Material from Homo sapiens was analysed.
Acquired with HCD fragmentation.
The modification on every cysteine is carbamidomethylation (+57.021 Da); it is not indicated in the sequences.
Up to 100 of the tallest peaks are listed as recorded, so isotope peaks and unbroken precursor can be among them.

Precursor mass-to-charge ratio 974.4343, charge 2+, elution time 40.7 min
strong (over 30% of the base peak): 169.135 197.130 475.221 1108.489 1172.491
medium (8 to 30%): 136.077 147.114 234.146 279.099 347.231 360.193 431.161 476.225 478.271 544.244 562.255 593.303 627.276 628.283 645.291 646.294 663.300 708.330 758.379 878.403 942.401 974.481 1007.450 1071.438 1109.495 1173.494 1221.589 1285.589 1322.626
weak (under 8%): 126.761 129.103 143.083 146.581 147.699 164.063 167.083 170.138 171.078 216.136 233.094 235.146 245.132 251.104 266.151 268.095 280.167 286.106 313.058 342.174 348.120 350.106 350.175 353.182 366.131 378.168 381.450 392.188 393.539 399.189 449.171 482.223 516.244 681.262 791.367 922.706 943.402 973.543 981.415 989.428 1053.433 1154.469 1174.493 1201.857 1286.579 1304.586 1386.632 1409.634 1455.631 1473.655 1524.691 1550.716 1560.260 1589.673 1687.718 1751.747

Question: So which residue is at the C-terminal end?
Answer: Lysine, K.

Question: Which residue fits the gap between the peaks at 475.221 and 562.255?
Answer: The observed gap, 87.034, agrees with the residue mass of serine (S), 87.032.

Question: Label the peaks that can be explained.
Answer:
* 147.11 = y_1 +K
* 234.15 = y_2 +S
* 347.23 = y_3 +L
* 478.27 = y_4 +M
* 593.30 = y_5 +D
* 708.33 = y_6 +D
* 942.40 = y_8 +SM[+15.9949]
* 1071.44 = y_9 +E
* 1172.49 = y_10 +T
* 1285.59 = y_11 +I
* 1386.63 = y_12 +T
* 1473.66 = y_13 +S
* 1751.75 = y_15 +YD
* 197.13 = b_2 +PV
* 360.19 = b_3 +Y
* 475.22 = b_4 +D
* 562.26 = b_5 +S
* 663.30 = b_6 +T
* 129.10 = y_1-H2O
* 216.14 = y_2-H2O
* 791.37 = y_7-CH4SO
* 878.40 = y_8-CH4SO
* 1053.43 = y_9-H2O
* 1108.49 = y_10-CH4SO
* 1154.47 = y_10-H2O
* 1322.63 = y_12-CH4SO
* 1455.63 = y_13-H2O
* 1524.69 = y_14-CH4SO
* 544.24 = b_5-H2O
* 645.29 = b_6-H2O
* 758.38 = b_7-H2O
* 169.14 = a_2
* 245.13 = internal ML
* 251.10 = internal YD-CO
* 279.10 = internal YD
* 348.12 = internal YDS-H2O
* 350.11 = internal SM[+15.9949]D
* 366.13 = internal YDS
* 378.17 = internal VYD
* 136.08 = Imm-Y
* 170.14 = a_2 13C
* 235.15 = y_2 13C
* 476.23 = b_4 13C
* 646.29 = b_6-H2O 13C
* 943.40 = y_8 13C
* 1109.50 = y_10-CH4SO 13C
* 1173.49 = y_10 13C
* 1174.49 = y_10 13C2

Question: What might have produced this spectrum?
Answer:
#1 PVYDSTITESM[+15.9949]DDMLSK | very high

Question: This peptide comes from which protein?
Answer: Glutathione hydrolase 7 (GGT7, Q9UJ14), residues 425 to 441.

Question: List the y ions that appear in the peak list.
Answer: y1, y2, y3, y4, y5, y6, y8, y9, y10, y11, y12, y13 and y15.

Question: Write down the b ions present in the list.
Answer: b2, b3, b4, b5 and b6.

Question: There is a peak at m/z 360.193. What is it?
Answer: It is b_3 at m/z 360.193: the first 3 residues (PVY), charge 1+.